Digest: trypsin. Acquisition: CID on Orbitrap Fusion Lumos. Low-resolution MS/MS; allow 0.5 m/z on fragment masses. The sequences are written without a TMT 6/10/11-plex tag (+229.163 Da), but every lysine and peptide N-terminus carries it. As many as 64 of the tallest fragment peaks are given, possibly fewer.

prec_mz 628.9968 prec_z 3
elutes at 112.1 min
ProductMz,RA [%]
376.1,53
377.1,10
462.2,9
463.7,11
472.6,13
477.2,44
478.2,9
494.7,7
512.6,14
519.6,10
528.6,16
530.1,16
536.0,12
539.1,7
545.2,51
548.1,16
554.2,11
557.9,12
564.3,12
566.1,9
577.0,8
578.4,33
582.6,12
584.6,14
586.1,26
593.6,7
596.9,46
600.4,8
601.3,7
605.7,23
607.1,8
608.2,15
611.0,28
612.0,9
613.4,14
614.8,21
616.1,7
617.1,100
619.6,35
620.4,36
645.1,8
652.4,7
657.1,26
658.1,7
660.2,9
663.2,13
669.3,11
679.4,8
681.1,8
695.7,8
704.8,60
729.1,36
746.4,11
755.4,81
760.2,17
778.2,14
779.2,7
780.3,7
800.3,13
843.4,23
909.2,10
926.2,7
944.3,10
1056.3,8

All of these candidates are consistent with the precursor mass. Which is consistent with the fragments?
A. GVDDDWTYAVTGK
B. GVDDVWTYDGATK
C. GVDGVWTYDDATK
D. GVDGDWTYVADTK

Pick C, GVDGVWTYDDATK.

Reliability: very high, 99%
Fragment assignments: [(376.1, "y1"), (477.2, "y2"), (548.1, "y3"), (663.2, "y4"), (778.2, "y5"), (614.8, "y8(2+)"), (800.3, "y12(2+)"), (843.4, "b6"), (944.3, "b7"), (472.6, "b7(2+)"), (554.2, "b8(2+)"), (669.3, "b10(2+)"), (704.8, "b11(2+)"), (755.4, "b12(2+)"), (645.1, "y4-18"), (760.2, "y5-18"), (463.7, "b7-18(2+)"), (545.2, "b8-18(2+)"), (660.2, "b10-18(2+)"), (695.7, "b11-18(2+)"), (746.4, "b12-18(2+)"), (377.1, "y1 iso1"), (478.2, "y2 iso1"), (779.2, "y5 iso1")]